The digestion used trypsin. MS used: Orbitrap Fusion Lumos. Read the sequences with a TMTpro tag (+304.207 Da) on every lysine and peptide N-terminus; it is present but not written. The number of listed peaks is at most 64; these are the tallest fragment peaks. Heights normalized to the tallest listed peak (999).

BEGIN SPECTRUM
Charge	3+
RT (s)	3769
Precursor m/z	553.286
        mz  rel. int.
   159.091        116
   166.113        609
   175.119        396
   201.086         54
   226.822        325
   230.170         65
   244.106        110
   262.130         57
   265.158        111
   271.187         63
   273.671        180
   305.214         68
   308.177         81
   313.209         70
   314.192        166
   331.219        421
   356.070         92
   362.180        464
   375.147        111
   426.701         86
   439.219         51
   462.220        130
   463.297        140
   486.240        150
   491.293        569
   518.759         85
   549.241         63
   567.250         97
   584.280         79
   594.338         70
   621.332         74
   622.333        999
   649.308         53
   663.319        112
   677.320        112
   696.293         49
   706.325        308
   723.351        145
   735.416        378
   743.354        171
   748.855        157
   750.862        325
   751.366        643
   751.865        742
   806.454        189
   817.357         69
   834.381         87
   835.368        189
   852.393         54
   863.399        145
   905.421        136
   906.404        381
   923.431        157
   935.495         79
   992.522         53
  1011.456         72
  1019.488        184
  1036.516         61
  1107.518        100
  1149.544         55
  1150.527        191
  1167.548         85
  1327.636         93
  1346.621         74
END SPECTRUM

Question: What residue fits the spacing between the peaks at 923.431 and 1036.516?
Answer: Taking the difference yields 113.085, in agreement with leucine or isoleucine (L/I), residue mass 113.084.

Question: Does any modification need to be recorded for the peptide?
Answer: No, there is none to report.

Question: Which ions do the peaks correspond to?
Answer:
  175.119 y1
  331.219 y2
  166.113 y2(2+)
  723.351 y6
  362.180 y6(2+)
  852.393 y7
  426.701 y7(2+)
  923.431 y8
  462.220 y8(2+)
  1036.516 y9
  518.759 y9(2+)
  1167.548 y10
  584.280 y10(2+)
  491.293 b1
  622.333 b2
  735.416 b3
  806.454 b4
  935.495 b5
  992.522 b6
  1327.636 b9
  313.209 y2-H2O
  314.192 y2-NH3
  486.240 y4-NH3
  649.308 y5-NH3
  706.325 y6-NH3
  834.381 y7-H2O
  835.368 y7-NH3
  905.421 y8-H2O
  906.404 y8-NH3
  1019.488 y9-NH3
  1149.544 y10-H2O
  1150.527 y10-NH3
  463.297 a1
  594.338 a2
  201.086 AE internal
  159.091 immonium W
  305.214 tag ion

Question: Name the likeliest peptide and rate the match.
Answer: WMIAEGYGDRR
Match probability: 0.99

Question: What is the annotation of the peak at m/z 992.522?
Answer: At m/z 992.522 the ion is b6, which denotes the first 6 residues (WMIAEG), charge 1+.

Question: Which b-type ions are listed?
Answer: b1, b2, b3, b4, b5, b6 and b9.

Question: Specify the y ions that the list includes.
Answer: y1, y2, y6, y7, y8, y9 and y10.